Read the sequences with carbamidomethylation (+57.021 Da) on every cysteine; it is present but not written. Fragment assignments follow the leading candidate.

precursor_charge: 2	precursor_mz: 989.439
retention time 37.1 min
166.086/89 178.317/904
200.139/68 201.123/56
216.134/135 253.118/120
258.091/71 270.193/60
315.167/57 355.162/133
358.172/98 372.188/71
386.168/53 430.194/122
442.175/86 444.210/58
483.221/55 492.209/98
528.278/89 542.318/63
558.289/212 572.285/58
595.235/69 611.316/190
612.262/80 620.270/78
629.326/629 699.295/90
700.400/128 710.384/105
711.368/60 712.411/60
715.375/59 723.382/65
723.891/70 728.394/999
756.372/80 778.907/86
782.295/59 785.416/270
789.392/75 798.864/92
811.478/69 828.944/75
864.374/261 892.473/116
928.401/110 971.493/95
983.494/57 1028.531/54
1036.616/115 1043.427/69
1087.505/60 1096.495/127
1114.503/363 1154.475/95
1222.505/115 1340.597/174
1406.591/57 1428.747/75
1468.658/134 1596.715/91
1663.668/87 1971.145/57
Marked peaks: y1 +F = 166.086; y2 +S = 253.118; y7 = 864.374; y10 +PCT = 1222.505; y12 +PS = 1406.591; y14 +PC = 1663.668; b5 = 572.285; b7 +PS = 756.372; b10 +PCT = 1114.503; b12 +PE = 1340.597; b13 +Q = 1468.658; b14 +Q = 1596.715; b14++ = 798.864; y4-H2O = 492.209; y5-H2O = 620.270; b10-H2O = 1096.495; int(PEQ) = 355.162; int(EQQ) = 386.168; int(PCPS) = 442.175; int(PEQQ) = 483.221; int(PEQQE) = 612.262; int(PEQQES) = 699.295
Possible sequences:
1) VSKPCPSPCTPEQQESF, 0.99
Calculated mass: 1976.8608 Da
Source protein: IgGFc-binding protein (FCGBP, Q9Y6R7)
Protein's organism: Homo sapiens

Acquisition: The sample is from Homo sapiens. Sample details: method: Orbitrap Fusion Lumos, chymotrypsin digest, EThcD. Proteins were subjected to digestion with chymotrypsin. The spectra were recorded with HCD fragmentation.